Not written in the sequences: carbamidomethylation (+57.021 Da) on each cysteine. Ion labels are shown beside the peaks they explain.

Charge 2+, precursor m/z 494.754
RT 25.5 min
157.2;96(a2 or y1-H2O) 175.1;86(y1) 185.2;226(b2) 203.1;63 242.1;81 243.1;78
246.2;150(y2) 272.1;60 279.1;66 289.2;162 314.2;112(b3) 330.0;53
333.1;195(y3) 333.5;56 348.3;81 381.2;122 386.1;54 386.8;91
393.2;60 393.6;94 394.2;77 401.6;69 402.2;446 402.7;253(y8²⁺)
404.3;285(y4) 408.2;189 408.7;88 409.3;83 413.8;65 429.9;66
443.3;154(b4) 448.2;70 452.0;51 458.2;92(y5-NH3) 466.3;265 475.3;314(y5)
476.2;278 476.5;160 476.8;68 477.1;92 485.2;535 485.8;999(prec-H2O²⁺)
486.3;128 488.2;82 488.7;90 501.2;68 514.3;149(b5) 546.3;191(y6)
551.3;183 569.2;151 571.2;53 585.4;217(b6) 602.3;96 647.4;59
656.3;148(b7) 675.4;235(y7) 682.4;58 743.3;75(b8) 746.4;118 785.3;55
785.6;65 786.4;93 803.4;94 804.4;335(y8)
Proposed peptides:
* ALEEAAASAR - 99%
Modified residues: none | Elemental formula: C40H69N13O16 | Share of listed intensity explained: 46% | Backbone bonds with an ion: 8 of 9 | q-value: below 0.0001 | Protein match: WW domain-containing protein (AB1Y20_015454, A0AB34JX89) | Protein's organism: Prymnesium parvum | Neutral mass: 987.493 Da | Order not fixed by the main ion series: A1-L2

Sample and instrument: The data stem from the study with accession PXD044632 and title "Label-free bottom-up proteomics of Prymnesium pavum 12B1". In terms of species, the sample is from Prymnesium parvum. Proteins were digested with trypsin. Fragmentation was carried out by CID, with Orbitrap Fusion as the instrument. Fragment m/z values are accurate only to about 0.5.